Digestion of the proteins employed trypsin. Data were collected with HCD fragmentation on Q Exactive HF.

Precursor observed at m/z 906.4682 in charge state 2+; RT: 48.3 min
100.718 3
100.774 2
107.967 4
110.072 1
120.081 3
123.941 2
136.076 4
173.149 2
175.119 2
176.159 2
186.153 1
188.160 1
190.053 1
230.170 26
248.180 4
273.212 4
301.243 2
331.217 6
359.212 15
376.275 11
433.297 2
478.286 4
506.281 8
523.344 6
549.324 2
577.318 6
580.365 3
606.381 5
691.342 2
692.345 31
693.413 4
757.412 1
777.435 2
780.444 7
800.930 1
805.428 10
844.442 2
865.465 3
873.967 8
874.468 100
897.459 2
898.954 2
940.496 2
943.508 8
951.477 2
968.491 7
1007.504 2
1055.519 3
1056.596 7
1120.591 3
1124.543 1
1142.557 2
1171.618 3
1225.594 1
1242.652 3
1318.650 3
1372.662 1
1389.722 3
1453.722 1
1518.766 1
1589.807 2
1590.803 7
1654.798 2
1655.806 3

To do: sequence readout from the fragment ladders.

Taking the precursor at m/z 906.4682 with its charge of 2+, we get a neutral mass of 1810.922 Da.

y ladder (C-terminus first), start = water + proton (19.018):
y1 376.275: +357.257 = K(+229.16)
y2 523.344: +147.069 = F
y4 757.412: +234.068 = maybe M(+15.99) + S; order not shown
y5 844.442: +87.030 = S
y6 1007.504: +163.062 = Y
y7 1120.591: +113.087 = L/I
y ion 1453.722: +333.131 = maybe F + W, or M(+15.99) + W; order not shown
Going from the last y ion to the whole peptide (MH+): 358.21 = E with the terminal +229.16

b ladder (N-terminus first), start = proton (1.007):
b1 359.212: +358.205 = E with the terminal +229.16
b2 506.281: +147.069 = F
b3 577.318: +71.037 = A
b4 692.345: +115.027 = D
b5 805.428: +113.083 = L/I
b6 968.491: +163.063 = Y
b7 1055.519: +87.028 = S
b8 1142.557: +87.038 = S
Spacing between the final b ion and MH+ minus water: 651.36 = a stretch that the mass alone does not identify

Across the two ladders, b 1142.557 to the complement of y 523.344: 147.04 = M(+15.99)

Assigned peptide (+229.16)-EFADIYSSM(+15.99)FK(+229.16), theoretical mass 1810.922 Da. Telling L from I takes more than these masses.

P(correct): 0.99
Ions assigned:
ion	m/z
F immonium	120.081
Y immonium	136.076
intact tag	230.170
a1	331.217
b1	359.212
y1	376.275
a2	478.286
b2	506.281
y2	523.344
a3	549.324
b3	577.318
y3-64	606.381
b4	692.345
y4-64	693.413
y4	757.412
a5	777.435
y5-64	780.444
b5	805.428
y5	844.442
precursor-64^2	874.468
precursor-18^2	897.459
a6	940.496
y6-64	943.508
b6	968.491
y6	1007.504
b7	1055.519
y7-64	1056.596
y7	1120.591
b8-18	1124.543
b8	1142.557
y8-64	1171.618
b9-64	1225.594
y9-64	1242.652
b10-64	1372.662
y10-64	1389.722
y10	1453.722